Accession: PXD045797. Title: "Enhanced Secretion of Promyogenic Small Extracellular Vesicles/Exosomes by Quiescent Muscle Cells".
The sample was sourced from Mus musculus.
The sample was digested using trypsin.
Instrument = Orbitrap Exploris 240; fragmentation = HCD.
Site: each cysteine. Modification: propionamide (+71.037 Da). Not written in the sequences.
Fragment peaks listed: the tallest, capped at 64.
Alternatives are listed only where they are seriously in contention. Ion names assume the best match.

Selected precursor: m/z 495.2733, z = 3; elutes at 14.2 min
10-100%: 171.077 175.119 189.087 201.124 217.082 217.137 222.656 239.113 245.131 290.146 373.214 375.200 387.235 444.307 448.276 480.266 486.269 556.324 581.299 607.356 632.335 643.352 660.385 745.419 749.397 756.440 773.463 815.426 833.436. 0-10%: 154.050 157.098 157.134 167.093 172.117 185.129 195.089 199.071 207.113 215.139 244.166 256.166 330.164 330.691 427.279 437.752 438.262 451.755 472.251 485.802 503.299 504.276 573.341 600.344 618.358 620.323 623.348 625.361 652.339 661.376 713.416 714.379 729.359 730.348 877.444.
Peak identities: 175.119 (y1), 239.113 (b2), 256.166 (internal-GVV), 290.146 (y2), 375.200 (y6^2+), 581.299 (y4), 607.356 (b6), 623.348 (y11^2+), 652.339 (y5), 749.397 (y6), 815.426 (b8-17), 877.444 (y7)
Assignment: THGVVIQPAYKDR
How sure: 99%
Calculated mass: 1482.7943 Da
Precursor mass error: +2.5 ppm
Backbone bonds with an ion: 7 of 12
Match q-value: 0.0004
Protein match: OX-2 membrane glycoprotein (Cd200, O54901)
Precursor neutral mass: 1482.798 Da
Order not shown by the fragments: T1-H2, G3-I6, Y10-K11